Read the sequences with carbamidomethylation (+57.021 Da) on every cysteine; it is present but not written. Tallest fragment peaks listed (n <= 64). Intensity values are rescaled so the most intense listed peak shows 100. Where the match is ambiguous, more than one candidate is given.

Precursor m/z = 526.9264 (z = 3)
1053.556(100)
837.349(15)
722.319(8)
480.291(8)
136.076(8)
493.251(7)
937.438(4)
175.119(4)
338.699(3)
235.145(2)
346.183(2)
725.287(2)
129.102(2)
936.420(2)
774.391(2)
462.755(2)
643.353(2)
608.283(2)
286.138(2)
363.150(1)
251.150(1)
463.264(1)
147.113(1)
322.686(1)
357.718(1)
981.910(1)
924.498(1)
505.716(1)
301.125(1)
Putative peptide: KTIHYVDGGDFGNR
Reliability: 99%
Modified residues: none | Elemental formula: C69H103N21O22 | Calculated monoisotopic mass: 1577.7587 Da | Mass error: -0.8 ppm | Matched intensity: 31% | Backbone bonds with an ion: 8 of 13 | Measured neutral mass: 1577.757 Da
Interpreted peaks:
1053.556(100) ?
837.349(15) y8
722.319(8) y7
480.291(8) b4
136.076(8) Imm-Y
493.251(7) y4
937.438(4) ?
175.119(4) y1
338.699(3) ?
235.145(2) ?
346.183(2) y3
725.287(2) ?
129.102(2) ?
936.420(2) y9
774.391(2) ?
462.755(2) ?
643.353(2) b5
608.283(2) y5
286.138(2) ?
363.150(1) ?
251.150(1) ?
463.264(1) b4-NH3
147.113(1) ?
322.686(1) ?
357.718(1) ?
981.910(1) ?
924.498(1) ?
505.716(1) ?
301.125(1) ?

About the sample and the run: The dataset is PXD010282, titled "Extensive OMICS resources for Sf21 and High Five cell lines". The study's record names Spodoptera frugiperda and Trichoplusia ni. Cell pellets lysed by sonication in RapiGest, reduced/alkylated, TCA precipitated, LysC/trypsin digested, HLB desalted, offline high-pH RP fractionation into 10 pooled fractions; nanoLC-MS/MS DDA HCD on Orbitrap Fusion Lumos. Proteins were subjected to digestion with trypsin. Peaks come from MaxQuant's processed lists, in which most multiply charged fragments are given as 1+.